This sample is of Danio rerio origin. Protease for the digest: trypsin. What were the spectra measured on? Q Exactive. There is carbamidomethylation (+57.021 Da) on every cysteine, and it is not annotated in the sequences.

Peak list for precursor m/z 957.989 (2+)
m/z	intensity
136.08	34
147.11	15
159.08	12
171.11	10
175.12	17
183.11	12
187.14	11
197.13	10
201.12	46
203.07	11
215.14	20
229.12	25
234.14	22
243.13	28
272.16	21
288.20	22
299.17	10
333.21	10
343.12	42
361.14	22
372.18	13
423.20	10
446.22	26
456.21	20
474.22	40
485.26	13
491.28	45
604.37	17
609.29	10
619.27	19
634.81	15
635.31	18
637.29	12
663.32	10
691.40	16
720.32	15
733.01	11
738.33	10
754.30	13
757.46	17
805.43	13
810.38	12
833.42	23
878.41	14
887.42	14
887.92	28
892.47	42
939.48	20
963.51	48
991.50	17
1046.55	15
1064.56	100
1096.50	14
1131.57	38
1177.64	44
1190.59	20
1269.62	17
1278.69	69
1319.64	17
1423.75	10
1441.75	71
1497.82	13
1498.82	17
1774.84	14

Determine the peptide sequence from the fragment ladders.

The precursor m/z of 957.989 at charge 2+ translates to a neutral mass of 1913.963 Da.

From the C-terminus, the y series, with water plus one proton (19.018) as its origin:
y1 147.11: +128.09 = K
y2 234.14: +87.03 = S
y3 333.21: +99.07 = V
y5 491.28: +158.07 = tentatively A + S, or G + T, order unknown
y6 604.37: +113.09 = L/I
y7 691.40: +87.03 = S
y8 805.43: +114.03 = N
y9 892.47: +87.04 = S
y10 963.51: +71.04 = A
y11 1064.56: +101.05 = T
y12 1177.64: +113.08 = L/I
y13 1278.69: +101.05 = T
y14 1441.75: +163.06 = Y
How far from the last y ion to MH+? 473.22 = residues left unassigned

b series, N-terminal end first, starting from the mass of a proton (1.007):
b2 203.07: +202.06 = tentatively A + M, or D + S, order unknown
b4 361.14: +158.07 = tentatively A + S, or G + T, order unknown
b5 474.22: +113.08 = L/I
b6 637.29: +163.07 = Y
b7 738.33: +101.04 = T

Partial sequence: <gap 202.06><gap 158.07>LYTLTASNSL<gap 158.07>VSK. L is written for L/I.

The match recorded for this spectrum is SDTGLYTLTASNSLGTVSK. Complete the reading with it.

SD accounts for the 202.06 gap (calc. 202.059).
TG accounts for the 158.07 gap (calc. 158.069).
GT accounts for the 158.07 gap (calc. 158.069).
Calculated mass 1913.958 Da; observed 1913.963 Da.

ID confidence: 99%
Peak assignments: y1 at 147.11; y2 at 234.14; y3 at 333.21; y5 at 491.28; y6 at 604.37; y7 at 691.40; y8 at 805.43; y9 at 892.47; y10 at 963.51; y11 at 1064.56; y12 at 1177.64; y13 at 1278.69; y14 at 1441.75; b2 at 203.07; b4 at 361.14; b5 at 474.22; b6 at 637.29; b7 at 738.33; y11-H2O at 1046.55; y14-H2O at 1423.75; b4-H2O at 343.12; b5-H2O at 456.21; b6-H2O at 619.27; b7-H2O at 720.32; a5 at 446.22; int. TG at 159.08; int. GL at 171.11; int. SL-H2O at 183.11; int. TL-CO at 187.14; int. TL-H2O at 197.13; int. SL at 201.12; int. TL at 215.14; int. TGL at 272.16; immonium Y at 136.08